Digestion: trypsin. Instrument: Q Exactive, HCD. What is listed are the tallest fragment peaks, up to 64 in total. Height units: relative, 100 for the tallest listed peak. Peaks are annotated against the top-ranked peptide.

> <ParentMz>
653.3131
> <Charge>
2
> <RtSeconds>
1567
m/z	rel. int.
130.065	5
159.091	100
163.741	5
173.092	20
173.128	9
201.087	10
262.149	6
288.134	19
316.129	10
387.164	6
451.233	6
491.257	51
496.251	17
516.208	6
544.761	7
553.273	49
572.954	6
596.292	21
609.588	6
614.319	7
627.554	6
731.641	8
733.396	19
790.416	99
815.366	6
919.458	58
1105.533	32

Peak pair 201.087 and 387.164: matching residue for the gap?
The observed gap, 186.077, agrees with the residue mass of tryptophan (W), 186.079.

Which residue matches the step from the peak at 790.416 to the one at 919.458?
Here the gap is 129.042, a match for glutamate (E) with its residue mass of 129.043.

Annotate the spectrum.
- immonium W, 159.091
- a2, 173.092
- b2, 201.087
- y2, 262.149
- internal EW-CO, 288.134
- internal EW, 316.129
- b3, 387.164
- y5, 491.257
- b4, 516.208
- y9-NH3++, 544.761
- y9++, 553.273
- y6, 733.396
- y7, 790.416
- b6, 815.366
- y8, 919.458
- y9, 1105.533

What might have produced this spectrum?
AEWEGK(gg)GTASR [0.99]

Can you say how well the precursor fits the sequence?
We calculate m/z 653.3127, so the error is +0.6 ppm.

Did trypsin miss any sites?
Zero.

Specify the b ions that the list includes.
b2, b3, b4 and b6.

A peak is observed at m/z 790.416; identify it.
The ion at m/z 790.416 is y7, corresponding to the last 7 residues (GKGTASR), charge 1+.